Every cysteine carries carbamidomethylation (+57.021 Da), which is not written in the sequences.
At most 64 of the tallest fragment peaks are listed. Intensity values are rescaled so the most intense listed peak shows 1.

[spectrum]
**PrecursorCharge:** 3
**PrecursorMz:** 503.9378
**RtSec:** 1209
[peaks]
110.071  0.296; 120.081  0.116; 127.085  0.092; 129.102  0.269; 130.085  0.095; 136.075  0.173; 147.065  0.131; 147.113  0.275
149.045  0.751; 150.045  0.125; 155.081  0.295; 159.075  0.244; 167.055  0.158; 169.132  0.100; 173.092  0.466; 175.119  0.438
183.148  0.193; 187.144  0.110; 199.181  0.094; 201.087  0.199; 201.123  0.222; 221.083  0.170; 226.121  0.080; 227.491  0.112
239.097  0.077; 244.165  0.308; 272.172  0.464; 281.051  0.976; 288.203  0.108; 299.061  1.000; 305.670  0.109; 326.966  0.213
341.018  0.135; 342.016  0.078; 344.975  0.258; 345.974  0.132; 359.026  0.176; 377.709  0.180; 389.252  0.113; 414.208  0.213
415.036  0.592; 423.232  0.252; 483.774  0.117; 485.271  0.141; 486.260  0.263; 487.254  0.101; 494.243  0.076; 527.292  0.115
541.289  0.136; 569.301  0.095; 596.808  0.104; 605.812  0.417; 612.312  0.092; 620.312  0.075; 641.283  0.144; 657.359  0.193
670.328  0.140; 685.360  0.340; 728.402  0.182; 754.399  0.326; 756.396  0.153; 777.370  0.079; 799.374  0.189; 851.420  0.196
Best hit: RGEALTGAPLDNAPK
ID confidence: 0.99
Precursor error: -2.1 ppm
Cleavages seen: 9 of 14
Protein's organism: Bos taurus
Order taken from the database: R1-A4, T6-G7, N12-A13
Annotated peaks: 129.102 (y1-H2O), 130.085 (y1-NH3), 147.113 (y1), 244.165 (y2), 305.670 (b6-H2O++), 377.709 (y7++), 414.208 (b4), 483.774 (b10++), 527.292 (b5), 541.289 (b11++), 657.359 (y6), 685.360 (b7), 728.402 (a8), 754.399 (y7), 756.396 (b8)

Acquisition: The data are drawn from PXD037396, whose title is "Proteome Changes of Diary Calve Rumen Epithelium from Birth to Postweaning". Sampled organism(s): Bos taurus. Recorded for this sample: strain: Holstein; material: rumen epithelium. The digesting enzyme was trypsin. How were the spectra acquired? On Q Exactive HF, using HCD.